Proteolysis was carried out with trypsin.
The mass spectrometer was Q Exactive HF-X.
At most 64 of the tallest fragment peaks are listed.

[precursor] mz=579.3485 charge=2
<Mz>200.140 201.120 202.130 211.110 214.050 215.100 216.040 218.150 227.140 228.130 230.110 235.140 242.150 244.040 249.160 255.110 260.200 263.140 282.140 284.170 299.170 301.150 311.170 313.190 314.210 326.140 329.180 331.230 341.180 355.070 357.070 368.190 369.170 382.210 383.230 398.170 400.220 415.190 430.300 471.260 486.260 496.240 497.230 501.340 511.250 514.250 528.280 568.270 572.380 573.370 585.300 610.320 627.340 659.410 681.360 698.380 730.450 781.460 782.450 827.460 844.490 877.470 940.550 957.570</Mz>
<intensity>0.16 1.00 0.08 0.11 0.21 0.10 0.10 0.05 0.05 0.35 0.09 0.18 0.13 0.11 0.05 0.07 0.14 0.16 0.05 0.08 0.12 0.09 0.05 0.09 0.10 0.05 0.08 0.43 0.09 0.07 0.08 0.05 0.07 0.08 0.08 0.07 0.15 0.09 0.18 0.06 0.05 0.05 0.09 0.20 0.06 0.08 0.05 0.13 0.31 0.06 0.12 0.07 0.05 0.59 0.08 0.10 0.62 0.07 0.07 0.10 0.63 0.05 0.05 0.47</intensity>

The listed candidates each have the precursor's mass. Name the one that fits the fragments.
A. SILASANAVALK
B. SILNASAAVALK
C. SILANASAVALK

Chosen: B (SILNASAAVALK). The number of matched b and y ions is 9 for A, 12 for B and 10 for C.

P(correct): 99%
Matched peaks: 260.200 is y2 | 331.230 is y3 | 430.300 is y4 | 501.340 is y5 | 572.380 is y6 | 659.410 is y7 | 730.450 is y8 | 844.490 is y9 | 957.570 is y10 | 201.120 is b2 | 314.210 is b3 | 827.460 is b9 | 940.550 is y10-NH3 | 242.150 is internal AAV | 299.170 is internal LNA | 301.150 is internal ASAA | 313.190 is internal AAVA | 329.180 is internal SAAV